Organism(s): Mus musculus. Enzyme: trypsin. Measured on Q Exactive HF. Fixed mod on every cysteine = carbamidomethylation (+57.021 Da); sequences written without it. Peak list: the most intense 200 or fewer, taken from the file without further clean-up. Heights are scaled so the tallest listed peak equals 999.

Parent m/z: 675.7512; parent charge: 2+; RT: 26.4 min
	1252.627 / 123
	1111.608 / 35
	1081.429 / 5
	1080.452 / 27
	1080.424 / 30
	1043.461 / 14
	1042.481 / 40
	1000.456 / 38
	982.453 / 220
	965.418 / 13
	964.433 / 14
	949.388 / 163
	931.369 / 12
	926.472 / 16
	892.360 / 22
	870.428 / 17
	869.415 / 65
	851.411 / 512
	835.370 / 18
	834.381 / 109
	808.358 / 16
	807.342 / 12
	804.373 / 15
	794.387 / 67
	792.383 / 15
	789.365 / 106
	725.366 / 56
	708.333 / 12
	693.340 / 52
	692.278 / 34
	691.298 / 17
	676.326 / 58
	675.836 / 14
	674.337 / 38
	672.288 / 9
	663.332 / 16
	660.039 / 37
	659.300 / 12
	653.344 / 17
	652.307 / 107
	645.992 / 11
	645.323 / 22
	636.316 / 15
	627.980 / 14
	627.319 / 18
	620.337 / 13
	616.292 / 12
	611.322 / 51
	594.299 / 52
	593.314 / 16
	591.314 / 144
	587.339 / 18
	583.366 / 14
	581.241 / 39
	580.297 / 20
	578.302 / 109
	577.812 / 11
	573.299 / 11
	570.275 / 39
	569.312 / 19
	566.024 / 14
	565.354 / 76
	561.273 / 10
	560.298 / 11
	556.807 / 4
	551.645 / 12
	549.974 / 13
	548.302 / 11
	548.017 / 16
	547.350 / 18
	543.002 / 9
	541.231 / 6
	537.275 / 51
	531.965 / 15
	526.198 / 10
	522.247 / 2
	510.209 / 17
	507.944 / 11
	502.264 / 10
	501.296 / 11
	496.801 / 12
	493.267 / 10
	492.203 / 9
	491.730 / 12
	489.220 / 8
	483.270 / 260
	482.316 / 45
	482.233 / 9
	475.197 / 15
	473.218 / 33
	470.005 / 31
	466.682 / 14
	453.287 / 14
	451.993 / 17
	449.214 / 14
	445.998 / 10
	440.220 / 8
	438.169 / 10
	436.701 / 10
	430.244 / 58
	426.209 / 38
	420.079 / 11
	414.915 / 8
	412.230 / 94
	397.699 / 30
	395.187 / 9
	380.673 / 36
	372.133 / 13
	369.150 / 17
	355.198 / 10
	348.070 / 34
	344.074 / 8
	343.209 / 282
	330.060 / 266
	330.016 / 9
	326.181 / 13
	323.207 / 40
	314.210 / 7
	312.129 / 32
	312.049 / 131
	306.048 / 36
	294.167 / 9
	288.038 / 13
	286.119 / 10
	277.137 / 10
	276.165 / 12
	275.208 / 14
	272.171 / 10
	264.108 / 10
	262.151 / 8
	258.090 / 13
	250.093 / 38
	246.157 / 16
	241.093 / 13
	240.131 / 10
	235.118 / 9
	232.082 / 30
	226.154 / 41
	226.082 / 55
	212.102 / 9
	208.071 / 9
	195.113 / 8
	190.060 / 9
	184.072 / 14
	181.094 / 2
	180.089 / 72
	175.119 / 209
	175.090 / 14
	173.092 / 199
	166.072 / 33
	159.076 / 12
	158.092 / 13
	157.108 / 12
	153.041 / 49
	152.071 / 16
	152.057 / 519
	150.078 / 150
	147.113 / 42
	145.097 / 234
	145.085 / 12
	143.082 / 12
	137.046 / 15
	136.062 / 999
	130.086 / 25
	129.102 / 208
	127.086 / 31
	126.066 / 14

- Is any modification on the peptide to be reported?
  Yes. Modification(s): phosphorylation on S5 and phosphorylation on S9.

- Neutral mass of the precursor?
  1349.488 Da, where the mass equals 2 times (m/z − 1.00728).

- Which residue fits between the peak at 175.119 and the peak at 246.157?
  The distance between the peaks is 71.038, which fits the residue mass of alanine (A), 71.037.

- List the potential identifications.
  TAMGS[Phospho]NQAS[Phospho]PAR
P(correct): 99%

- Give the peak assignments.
  y3 343.21
y5-98 483.27
a2 145.10
y1 175.12
b2 173.09
y9-98 949.39
y4-98 412.23
y7-98 725.37
y6-98 611.32
y5 581.24
y6-17 692.28
y10-98 1080.42
y8-98 892.36
y4 510.21
y6-18 691.30
y2 246.16
y9-98^2 475.20
y1-17 158.09
y3-17 326.18
y1-18 157.11
b3-18 286.12
y10-98 isotope 1081.43